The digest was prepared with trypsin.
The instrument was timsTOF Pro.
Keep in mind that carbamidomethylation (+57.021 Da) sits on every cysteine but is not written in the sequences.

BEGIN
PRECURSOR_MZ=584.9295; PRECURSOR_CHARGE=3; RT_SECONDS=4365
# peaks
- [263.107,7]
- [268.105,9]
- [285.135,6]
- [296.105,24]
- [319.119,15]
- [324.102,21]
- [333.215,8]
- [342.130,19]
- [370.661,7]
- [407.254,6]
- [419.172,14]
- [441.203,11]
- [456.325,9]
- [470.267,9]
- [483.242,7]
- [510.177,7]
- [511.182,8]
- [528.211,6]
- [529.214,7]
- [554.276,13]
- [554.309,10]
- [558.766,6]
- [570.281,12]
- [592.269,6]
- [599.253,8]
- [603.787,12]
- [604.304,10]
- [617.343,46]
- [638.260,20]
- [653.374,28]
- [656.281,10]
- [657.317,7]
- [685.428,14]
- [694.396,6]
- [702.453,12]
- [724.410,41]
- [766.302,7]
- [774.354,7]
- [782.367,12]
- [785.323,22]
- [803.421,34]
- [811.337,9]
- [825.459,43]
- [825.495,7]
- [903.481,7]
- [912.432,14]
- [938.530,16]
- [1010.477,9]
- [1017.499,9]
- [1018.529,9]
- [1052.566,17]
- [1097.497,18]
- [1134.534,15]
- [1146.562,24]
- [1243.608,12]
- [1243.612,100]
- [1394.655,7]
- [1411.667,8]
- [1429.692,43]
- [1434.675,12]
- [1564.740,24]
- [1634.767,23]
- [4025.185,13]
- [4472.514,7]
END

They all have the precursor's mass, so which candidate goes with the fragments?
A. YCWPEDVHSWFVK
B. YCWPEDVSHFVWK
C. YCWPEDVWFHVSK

Answer: C
b and y ion matches: 7 for A, 7 for B and 10 for C.

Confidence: very likely
Fragment annotation:
ion	m/z
y10	1243.612
y5	617.343
y11	1429.692
y6	803.421
a2	296.105
y9	1146.562
b2	324.102
internal PED	342.130
internal VWFH	570.281
y8	1017.499
y4	470.267
y11-H2O	1411.667
y3	333.215
b3	510.177
internal WPED	528.211